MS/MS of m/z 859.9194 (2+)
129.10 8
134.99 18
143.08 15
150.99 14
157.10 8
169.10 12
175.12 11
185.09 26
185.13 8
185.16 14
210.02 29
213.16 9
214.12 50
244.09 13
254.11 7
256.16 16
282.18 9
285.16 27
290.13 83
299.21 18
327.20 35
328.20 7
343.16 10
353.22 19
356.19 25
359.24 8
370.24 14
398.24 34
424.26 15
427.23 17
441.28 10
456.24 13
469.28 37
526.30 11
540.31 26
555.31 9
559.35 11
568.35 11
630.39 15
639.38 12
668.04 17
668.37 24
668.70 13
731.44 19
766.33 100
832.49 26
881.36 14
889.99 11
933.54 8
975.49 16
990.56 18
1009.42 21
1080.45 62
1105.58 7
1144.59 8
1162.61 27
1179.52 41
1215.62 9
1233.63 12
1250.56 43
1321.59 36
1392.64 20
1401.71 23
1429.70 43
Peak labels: 290.13 -> y(3), 881.36 -> y(10), 1009.42 -> y(11), 1080.45 -> y(12), 1179.52 -> y(13), 1250.56 -> y(14), 1321.59 -> y(15), 1392.64 -> y(16), 143.08 -> b(2), 214.12 -> b(3), 327.20 -> b(4), 398.24 -> b(5), 469.28 -> b(6), 540.31 -> b(7), 639.38 -> b(8), 975.49 -> b(11), 1429.70 -> b(17), 343.16 -> y(4)-H2O, 299.21 -> a(4), 370.24 -> a(5), 441.28 -> a(6), 1401.71 -> a(17), 157.10 -> PS-CO internal, 169.10 -> PA internal, 185.09 -> PS internal, 185.13 -> AL internal, 256.16 -> AAL internal
Candidate: AAALAAAVAQDPAASGAPSS + a sodium ion in place of a proton (+21.982 Da) (site open)
Est. probability: 90%
Other contenders: none found

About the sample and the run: The study covers Homo sapiens and Mus musculus. Digestion: trypsin. MS/MS acquired on Q Exactive.